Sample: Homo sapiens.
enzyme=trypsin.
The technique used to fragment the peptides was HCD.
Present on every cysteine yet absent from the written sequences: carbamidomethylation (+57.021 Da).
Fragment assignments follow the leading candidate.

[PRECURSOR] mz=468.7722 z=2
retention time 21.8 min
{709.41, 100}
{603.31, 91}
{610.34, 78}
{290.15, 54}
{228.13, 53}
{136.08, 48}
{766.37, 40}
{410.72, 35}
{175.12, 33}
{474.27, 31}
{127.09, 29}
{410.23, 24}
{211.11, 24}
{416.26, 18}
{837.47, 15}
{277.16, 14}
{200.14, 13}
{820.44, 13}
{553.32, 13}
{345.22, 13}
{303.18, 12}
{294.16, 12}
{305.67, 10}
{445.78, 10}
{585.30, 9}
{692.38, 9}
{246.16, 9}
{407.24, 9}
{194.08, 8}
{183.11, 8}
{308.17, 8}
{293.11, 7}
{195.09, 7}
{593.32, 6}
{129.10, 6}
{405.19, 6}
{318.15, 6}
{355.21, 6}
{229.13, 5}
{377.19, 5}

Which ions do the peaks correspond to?
175.12 (y1), 303.18 (y2), 416.26 (y3), 553.32 (y4), 277.16 (y4(2+)), 610.34 (y5), 305.67 (y5(2+)), 709.41 (y6), 355.21 (y6(2+)), 837.47 (y7), 228.13 (b2), 593.32 (y5-NH3), 692.38 (y6-NH3), 820.44 (y7-NH3), 410.72 (y7-NH3(2+)), 211.11 (b2-NH3), 200.14 (a2), 195.09 (int(GH)), 294.16 (int(VGH)), 308.17 (int(GHL)), 407.24 (int(VGHL))

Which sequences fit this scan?
#1 VQVGHLQR - secure, 99%

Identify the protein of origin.
Xin actin-binding repeat-containing protein 1 (XIRP1, Q702N8), residues 397 to 404.

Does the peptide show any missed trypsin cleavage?
No missed sites.

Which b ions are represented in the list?
b2.